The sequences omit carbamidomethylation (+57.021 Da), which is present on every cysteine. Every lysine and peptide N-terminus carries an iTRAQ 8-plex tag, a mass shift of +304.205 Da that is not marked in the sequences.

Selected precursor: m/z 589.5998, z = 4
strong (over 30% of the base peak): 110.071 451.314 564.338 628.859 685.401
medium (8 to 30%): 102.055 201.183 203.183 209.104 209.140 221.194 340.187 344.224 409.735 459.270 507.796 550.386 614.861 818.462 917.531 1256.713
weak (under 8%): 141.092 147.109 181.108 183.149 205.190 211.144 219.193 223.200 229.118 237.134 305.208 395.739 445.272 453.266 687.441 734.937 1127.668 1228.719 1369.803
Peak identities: 102.06 immonium E, 110.07 immonium H, 181.11 internal AH-CO, 183.15 internal PL-CO, 209.10 internal AH, 209.14 internal HV-CO, 211.14 internal PL, 229.12 internal EV, 237.13 internal HV, 340.19 internal PLE, 344.22 y3++, 409.74 b4++, 451.31 y1, 453.27 internal PLEL, 459.27 b5++, 507.80 b6++, 550.39 y2, 564.34 b7++, 614.86 y8++, 628.86 b8++, 685.40 b9++, 687.44 y3, 734.94 b10++, 818.46 b4, 917.53 b5, 1127.67 b7, 1228.72 y8, 1256.71 b8, 1369.80 b9
Candidate: VREEVPLELVEAHVK
Probability correct: 0.99
Modified residues: only the fixed ones
Precursor error: -3.5 ppm
Matched intensity: 88%
Bonds covered: 10 of 14
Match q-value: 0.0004

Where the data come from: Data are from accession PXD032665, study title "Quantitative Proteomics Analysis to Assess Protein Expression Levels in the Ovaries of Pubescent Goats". This one is from Capra hircus. Ovarian proteins extracted, trypsin digested, iTRAQ labelled and pooled; Easy-nLC 1200 C18 nano-LC (60 min gradient) coupled to Orbitrap Exploris 480, nano-ESI positive, data-dependent acquisition with HCD. Protease: trypsin.